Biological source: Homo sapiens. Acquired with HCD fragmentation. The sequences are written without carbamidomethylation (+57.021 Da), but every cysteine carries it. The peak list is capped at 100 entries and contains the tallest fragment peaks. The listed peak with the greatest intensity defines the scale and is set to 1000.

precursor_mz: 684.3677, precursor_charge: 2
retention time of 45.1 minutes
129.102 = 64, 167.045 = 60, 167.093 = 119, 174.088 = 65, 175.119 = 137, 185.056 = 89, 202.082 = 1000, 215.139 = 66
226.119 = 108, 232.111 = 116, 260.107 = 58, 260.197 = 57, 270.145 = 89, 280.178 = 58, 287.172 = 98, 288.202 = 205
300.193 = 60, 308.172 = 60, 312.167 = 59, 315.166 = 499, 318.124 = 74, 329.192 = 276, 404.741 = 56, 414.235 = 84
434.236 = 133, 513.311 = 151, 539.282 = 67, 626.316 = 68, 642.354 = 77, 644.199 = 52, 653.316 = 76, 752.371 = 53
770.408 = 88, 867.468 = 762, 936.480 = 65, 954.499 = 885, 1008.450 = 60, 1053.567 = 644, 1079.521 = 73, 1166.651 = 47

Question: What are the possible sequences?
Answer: SNIVSPQEALPGR [firm, 99%]

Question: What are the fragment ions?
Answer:
175.119 → y(1) +R
329.192 → y(3) +PG
513.311 → y(5) +AL
642.354 → y(6) +E
770.408 → y(7) +Q
867.468 → y(8) +P
434.236 → y(8)^2+
954.499 → y(9) +S
1053.567 → y(10) +V
1166.651 → y(11) +I
202.082 → b(2) +SN
315.166 → b(3) +I
414.235 → b(4) +V
312.167 → y(3)-17
936.480 → y(9)-18
185.056 → b(2)-17
174.088 → a(2)
287.172 → a(3)
226.119 → internal PQ
300.193 → internal IVS
539.282 → internal PQEAL

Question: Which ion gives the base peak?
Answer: At m/z 202.082: b(2), corresponding to the first 2 residues (SN), charge 1+.

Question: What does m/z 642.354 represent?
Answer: That's y(6) at m/z 642.354, in other words the last 6 residues (EALPGR), charge 1+.